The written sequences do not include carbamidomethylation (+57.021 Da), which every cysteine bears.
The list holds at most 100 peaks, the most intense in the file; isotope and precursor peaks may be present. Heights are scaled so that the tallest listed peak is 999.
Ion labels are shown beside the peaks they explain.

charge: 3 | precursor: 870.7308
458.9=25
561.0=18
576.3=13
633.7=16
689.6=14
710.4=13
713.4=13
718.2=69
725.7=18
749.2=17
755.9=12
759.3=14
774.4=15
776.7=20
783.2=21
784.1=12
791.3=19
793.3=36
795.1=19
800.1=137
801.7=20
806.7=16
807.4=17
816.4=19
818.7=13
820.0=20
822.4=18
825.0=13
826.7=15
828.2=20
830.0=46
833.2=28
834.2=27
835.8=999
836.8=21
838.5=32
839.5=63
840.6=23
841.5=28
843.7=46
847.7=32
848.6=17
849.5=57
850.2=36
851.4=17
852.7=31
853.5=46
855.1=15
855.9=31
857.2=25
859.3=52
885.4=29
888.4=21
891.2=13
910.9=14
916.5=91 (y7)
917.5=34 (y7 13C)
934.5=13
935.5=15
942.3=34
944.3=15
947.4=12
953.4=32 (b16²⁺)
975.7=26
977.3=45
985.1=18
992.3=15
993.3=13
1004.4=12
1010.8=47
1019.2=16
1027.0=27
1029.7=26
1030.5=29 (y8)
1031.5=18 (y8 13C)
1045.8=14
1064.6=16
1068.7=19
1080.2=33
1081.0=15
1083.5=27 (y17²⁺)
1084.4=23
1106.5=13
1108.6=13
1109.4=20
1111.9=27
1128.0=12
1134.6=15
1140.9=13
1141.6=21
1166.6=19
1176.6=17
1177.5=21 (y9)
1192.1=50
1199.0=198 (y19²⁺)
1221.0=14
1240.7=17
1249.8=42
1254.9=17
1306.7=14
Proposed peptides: {"ITDDM(+15.99)DQVELKEFNPNEQSWR": "99%"}
Formula: C111H168N30O41S
Calculated monoisotopic mass: 2609.1704 Da
Error: +0.1 ppm
Share of listed intensity explained: 12%
Bond coverage: 6 of 20
Protein: DnaJ homolog subfamily A member 4 (Dnaja4, Q9JMC3)
Protein positions: 355-375
Species: Mus musculus
Order not fixed by the main ion series: I1-T2, M5-E12, P15-N16, E17-R21

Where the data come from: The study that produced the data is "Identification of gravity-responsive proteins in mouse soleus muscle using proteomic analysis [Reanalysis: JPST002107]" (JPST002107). The analysed material came from Mus musculus. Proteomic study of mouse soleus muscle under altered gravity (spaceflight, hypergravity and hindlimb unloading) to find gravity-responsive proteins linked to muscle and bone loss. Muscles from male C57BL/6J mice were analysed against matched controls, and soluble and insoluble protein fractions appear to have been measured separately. Enzyme used for proteolysis: trypsin. Spectra were acquired by CID fragmentation; the instrument was LTQ Orbitrap Elite. Fragments were measured at unit resolution, so match them within 0.5 m/z.